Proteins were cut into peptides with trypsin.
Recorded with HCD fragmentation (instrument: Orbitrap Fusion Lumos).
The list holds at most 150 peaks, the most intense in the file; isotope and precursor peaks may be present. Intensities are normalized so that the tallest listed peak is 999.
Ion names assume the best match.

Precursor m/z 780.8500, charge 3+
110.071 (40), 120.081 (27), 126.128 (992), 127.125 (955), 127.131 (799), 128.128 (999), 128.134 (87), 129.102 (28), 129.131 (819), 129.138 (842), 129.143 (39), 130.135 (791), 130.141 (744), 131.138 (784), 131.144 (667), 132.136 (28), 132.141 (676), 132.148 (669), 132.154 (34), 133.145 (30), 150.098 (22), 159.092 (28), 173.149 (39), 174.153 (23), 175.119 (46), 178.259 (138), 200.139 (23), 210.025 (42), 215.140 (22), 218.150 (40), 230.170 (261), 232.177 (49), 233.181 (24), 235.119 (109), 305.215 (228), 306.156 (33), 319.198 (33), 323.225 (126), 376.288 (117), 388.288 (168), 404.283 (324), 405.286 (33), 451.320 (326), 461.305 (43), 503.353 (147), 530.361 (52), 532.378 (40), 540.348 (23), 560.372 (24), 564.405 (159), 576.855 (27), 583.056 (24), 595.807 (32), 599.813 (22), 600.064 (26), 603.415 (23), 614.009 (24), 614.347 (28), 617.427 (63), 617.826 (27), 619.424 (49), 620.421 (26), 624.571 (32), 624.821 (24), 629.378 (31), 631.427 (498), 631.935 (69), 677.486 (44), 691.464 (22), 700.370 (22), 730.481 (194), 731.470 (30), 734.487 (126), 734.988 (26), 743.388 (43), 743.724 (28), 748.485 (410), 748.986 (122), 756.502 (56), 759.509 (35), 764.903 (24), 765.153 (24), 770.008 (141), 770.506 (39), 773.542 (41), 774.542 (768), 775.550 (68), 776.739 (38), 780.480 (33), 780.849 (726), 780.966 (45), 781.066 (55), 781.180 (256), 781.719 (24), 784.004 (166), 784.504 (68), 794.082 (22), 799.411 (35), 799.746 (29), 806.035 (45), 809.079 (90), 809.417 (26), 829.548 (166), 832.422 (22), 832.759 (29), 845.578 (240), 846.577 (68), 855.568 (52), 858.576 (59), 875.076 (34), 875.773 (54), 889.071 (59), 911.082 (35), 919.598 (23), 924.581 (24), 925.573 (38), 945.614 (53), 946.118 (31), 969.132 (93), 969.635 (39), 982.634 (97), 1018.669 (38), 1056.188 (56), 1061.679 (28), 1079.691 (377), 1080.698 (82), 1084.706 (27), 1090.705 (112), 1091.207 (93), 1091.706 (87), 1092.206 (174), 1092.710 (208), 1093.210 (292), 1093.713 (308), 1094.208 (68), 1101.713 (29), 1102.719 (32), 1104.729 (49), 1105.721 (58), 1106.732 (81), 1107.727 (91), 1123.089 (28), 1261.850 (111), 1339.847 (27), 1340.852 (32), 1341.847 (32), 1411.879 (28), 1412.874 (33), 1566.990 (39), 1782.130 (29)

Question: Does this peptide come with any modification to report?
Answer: Yes, the peptide bears a TMTpro tag on the N-terminus, a TMTpro tag on K6 and a TMTpro tag on K13.

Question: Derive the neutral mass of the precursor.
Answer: Result 2339.528 Da; calc: (m/z − 1.00728) × 3.

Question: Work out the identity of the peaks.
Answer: 451.320 = y1, 564.405 = y2, 677.486 = y3, 774.542 = y4, 845.578 = y5, 982.634 = y6, 1079.691 = y7, 540.348 = y7^2, 756.502 = y8^2, 806.035 = y9^2, 855.568 = y10^2, 919.598 = y11^2, 969.132 = y12^2, 404.283 = b1, 503.353 = b2, 730.481 = b4, 829.548 = b5, 1261.850 = b6, 631.427 = b6^2, 748.485 = b8^2, 1566.990 = b9, 784.004 = b9^2, 889.071 = b11^2, 945.614 = b12^2, 911.082 = y11-NH3^2, 376.288 = a1, 603.415 = a3, 780.849 = precursor^3, 235.119 = int PH, 306.156 = int PHA, 530.361 = int K[+304.2071]P, 532.378 = int VK[+304.2071], 629.378 = int PHAPLI, 759.509 = int QVVK[+304.2071], 110.071 = immonium H, 305.215 = intact tag, 126.128 = tag reporter, 127.125 = tag reporter, 127.131 = tag reporter, 128.128 = tag reporter, 128.134 = tag reporter, 129.131 = tag reporter, 129.138 = tag reporter, 129.143 = tag reporter, 130.135 = tag reporter, 130.141 = tag reporter, 131.138 = tag reporter, 131.144 = tag reporter, 132.136 = tag reporter, 132.141 = tag reporter, 132.148 = tag reporter, 132.154 = tag reporter, 133.145 = tag reporter, 405.286 = b1 M+1, 748.986 = b8^2 M+1, 775.550 = y4 M+1, 781.180 = precursor^3 M+1, 784.504 = b9^2 M+1, 846.577 = y5 M+1, 946.118 = b12^2 M+1, 969.635 = y12^2 M+1, 1080.698 = y7 M+1

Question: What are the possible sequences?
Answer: [+304.2071]-VVQVVK[+304.2071]PHAPLIK[+304.2071] (very high)

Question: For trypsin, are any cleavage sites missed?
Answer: Missed sites: 0.

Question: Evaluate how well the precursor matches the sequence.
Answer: Calculation gives m/z 780.8486, hence an error of +1.8 ppm.

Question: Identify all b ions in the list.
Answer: b1, b2, b4, b5, b6, b8, b9, b11 and b12.